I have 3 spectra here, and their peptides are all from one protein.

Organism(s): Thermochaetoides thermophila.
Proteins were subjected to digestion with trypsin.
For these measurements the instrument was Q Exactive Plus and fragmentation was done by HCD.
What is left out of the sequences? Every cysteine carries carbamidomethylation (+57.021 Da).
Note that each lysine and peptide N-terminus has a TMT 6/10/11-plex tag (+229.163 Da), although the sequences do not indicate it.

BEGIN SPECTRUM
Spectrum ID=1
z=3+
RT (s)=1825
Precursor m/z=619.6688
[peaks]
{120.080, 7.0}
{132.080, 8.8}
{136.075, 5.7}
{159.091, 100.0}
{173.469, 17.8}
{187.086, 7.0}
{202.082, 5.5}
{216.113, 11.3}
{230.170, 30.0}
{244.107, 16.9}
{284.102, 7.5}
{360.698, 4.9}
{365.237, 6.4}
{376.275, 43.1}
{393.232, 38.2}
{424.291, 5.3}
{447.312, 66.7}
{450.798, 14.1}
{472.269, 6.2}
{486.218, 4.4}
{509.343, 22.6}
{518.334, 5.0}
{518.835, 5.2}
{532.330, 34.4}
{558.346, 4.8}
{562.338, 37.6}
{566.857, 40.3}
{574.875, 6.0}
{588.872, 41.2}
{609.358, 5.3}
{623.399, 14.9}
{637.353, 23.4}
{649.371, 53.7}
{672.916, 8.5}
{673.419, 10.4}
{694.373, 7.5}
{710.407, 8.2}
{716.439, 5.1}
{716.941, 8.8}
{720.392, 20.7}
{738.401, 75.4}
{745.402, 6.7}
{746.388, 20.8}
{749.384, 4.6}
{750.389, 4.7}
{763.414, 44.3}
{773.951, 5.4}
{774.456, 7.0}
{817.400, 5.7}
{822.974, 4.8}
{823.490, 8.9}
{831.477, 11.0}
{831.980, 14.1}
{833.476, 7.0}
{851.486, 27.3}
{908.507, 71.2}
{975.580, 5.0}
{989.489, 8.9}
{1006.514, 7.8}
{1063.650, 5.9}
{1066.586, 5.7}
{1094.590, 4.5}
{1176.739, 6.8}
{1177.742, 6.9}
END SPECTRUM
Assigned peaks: 159.091 [Imm-W] | 738.401 [b4] | 908.507 [b6] | 447.312 [y2] | 649.371 [y4] | 763.414 [y5] | 376.275 [y1] | 393.232 [b1] | 562.338 [y3] | 230.170 [intact tag] | 851.486 [b5] | 637.353 [b3] | 746.388 [y5-NH3] | 720.392 [b4-H2O] | 244.107 [internal-GW] | 216.113 [internal-GW-CO] | 989.489 [y7-NH3] | 823.490 [a5] | 710.407 [a4] | 1006.514 [y7] | 833.476 [b5-H2O] | 120.080 [Imm-F] | 745.402 [y5-H2O] | 365.237 [a1] | 1066.586 [a7] | 136.075 [Imm-Y] | 202.082 [internal-NS] | 609.358 [a3] | 1094.590 [b7]
Sequence: YPFTIGWNSDAK
Confidence in the match: firm, 99%

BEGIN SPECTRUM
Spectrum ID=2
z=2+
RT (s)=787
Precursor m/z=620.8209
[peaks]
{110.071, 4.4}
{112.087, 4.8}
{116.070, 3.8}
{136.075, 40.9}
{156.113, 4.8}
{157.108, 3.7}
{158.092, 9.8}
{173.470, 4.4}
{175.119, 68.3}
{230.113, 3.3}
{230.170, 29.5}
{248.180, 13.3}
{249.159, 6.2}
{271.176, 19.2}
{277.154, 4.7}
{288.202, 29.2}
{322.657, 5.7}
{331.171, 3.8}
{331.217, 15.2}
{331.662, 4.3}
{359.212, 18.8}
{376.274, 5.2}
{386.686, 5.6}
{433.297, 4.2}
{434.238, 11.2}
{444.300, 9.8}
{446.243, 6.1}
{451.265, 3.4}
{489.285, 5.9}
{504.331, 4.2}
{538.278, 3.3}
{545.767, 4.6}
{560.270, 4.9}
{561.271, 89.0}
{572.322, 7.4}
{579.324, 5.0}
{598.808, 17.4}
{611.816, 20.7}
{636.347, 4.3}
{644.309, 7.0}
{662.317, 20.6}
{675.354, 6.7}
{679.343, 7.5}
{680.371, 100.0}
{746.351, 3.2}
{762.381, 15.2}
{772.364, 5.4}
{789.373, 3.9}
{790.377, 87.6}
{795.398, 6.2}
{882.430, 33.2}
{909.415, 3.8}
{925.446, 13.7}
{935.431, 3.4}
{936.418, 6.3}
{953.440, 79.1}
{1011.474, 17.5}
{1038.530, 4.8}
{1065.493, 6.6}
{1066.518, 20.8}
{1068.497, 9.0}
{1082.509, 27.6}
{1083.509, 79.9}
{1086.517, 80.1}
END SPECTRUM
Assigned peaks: 680.371 [y5] | 561.271 [b3] | 790.377 [b5] | 953.440 [b6] | 175.119 [y1] | 136.075 [Imm-Y] | 882.430 [y7] | 230.170 [intact tag] | 288.202 [y2] | 1066.518 [b7] | 611.816 [precursor-H2O++] | 662.317 [b4] | 271.176 [y2-NH3] | 359.212 [b1] | 762.381 [a5] | 331.217 [a1] | 925.446 [a6] | 434.238 [y3-NH3] | 158.092 [y1-NH3] | 644.309 [b4-H2O] | 936.418 [b6-NH3] | 795.398 [y6] | 249.159 [internal-YL-CO] | 446.243 [b2] | 772.364 [b5-H2O] | 579.324 [y4] | 112.087 [Imm-R-NH3] | 1038.530 [a7] | 277.154 [internal-YL] | 157.108 [y1-H2O] | 935.431 [b6-H2O] | 451.265 [y3] | 230.113 [internal-TQ]
Sequence: ESDTQYLR
Confidence in the match: firm, 99%

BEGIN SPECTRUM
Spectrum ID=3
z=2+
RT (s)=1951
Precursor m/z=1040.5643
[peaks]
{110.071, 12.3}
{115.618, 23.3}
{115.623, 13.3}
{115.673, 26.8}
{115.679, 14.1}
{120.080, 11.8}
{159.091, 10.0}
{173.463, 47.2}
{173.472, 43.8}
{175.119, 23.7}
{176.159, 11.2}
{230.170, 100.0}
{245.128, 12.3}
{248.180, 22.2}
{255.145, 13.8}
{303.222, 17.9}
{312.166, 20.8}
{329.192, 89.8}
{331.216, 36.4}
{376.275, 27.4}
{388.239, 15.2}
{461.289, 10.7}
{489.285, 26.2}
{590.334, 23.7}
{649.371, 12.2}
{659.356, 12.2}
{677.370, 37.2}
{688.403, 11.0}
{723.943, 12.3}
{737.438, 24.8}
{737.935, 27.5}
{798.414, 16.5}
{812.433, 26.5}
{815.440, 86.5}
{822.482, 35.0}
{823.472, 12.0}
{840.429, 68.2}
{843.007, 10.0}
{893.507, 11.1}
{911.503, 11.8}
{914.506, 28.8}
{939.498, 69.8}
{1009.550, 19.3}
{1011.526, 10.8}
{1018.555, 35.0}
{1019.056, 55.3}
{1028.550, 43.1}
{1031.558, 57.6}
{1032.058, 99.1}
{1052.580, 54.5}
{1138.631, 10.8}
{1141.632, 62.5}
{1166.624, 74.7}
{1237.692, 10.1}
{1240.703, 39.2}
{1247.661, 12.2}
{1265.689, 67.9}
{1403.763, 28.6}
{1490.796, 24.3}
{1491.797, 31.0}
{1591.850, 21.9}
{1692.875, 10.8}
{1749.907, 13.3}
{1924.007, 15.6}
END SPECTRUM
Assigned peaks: 230.170 [intact tag] | 1032.058 [precursor-NH3++] | 329.192 [y3] | 815.440 [y7] | 1166.624 [b9] | 939.498 [b7] | 840.429 [b6] | 1265.689 [b10] | 1141.632 [y10] | 1031.558 [precursor-H2O++] | 1052.580 [b8] | 1028.550 [y9] | 1240.703 [y11] | 677.370 [b5] | 331.216 [b1] | 1491.797 [b12-H2O] | 914.506 [y8] | 1403.763 [y12] | 812.433 [a6] | 489.285 [b3] | 1490.796 [y13] | 590.334 [b4] | 175.119 [y1] | 1591.850 [y14] | 312.166 [y3-NH3] | 303.222 [a1] | 798.414 [y7-NH3] | 388.239 [b2] | 255.145 [y2-NH3] | 1749.907 [y16] | 245.128 [internal-PF] | 659.356 [b5-H2O] | 649.371 [a5] | 911.503 [a7] | 120.080 [Imm-F] | 1011.526 [y9-NH3] | 1138.631 [a9] | 461.289 [a3] | 1237.692 [a10]
Sequence: TGTTSYVLNVPFLEGPR
Confidence in the match: firm, 99%

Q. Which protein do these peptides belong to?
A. Dolichyl-diphosphooligosaccharide--protein glycosyltransferase subunit 1 (CTHT_0057180, G0SCG8, Chaetomium thermophilum).

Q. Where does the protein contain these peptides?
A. ESDTQYLR (104-111), YPFTIGWNSDAK (336-347), TGTTSYVLNVPFLEGPR (353-369).

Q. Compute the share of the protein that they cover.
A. Coverage by residue: 37 of 487 (8%).